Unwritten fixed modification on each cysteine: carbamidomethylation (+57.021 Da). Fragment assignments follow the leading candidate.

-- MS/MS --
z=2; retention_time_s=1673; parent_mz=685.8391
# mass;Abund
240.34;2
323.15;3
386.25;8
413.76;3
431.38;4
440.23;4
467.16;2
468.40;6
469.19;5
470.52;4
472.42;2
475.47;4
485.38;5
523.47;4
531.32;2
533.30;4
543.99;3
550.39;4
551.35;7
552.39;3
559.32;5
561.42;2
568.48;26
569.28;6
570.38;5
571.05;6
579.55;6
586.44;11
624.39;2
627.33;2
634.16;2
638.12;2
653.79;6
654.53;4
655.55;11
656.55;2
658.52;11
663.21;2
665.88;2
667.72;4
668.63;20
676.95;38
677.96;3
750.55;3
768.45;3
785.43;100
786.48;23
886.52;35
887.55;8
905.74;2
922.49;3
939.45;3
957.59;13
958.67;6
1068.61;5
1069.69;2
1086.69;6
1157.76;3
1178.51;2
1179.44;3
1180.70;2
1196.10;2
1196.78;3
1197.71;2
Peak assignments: 431.38 = y3; 559.32 = y4; 785.43 = y6; 886.52 = y7; 957.59 = y8; 1086.69 = y9; 543.99 = y9(2+); 1157.76 = y10; 579.55 = y10(2+); 485.38 = b5; 586.44 = b6; 1196.78 = b11; 768.45 = y6-NH3; 468.40 = b5-NH3; 568.48 = b6-H2O; 922.49 = b9-H2O; 386.25 = a4; 676.95 = p-H2O(2+); 786.48 = y6 iso1; 887.55 = y7 iso1; 958.67 = y8 iso1; 1197.71 = b11 iso1
Candidates: {"VNAEATPEQQQR": "99%"}
Modified residues: none; Theoretical neutral mass: 1369.6586 Da; Precursor mass error: +3.7 ppm; Intensity explained: 65%; Cleavages seen: 8 of 11; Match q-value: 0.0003; Neutral mass: 1369.664 Da

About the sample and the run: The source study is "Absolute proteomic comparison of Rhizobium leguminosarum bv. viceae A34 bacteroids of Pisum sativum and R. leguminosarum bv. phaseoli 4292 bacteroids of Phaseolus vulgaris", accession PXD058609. Sample details: material: root nodule bacteroids. Digest: trypsin. Spectra from LTQ Orbitrap, fragmentation method CID. MS2 resolution: low (0.5 m/z tolerance).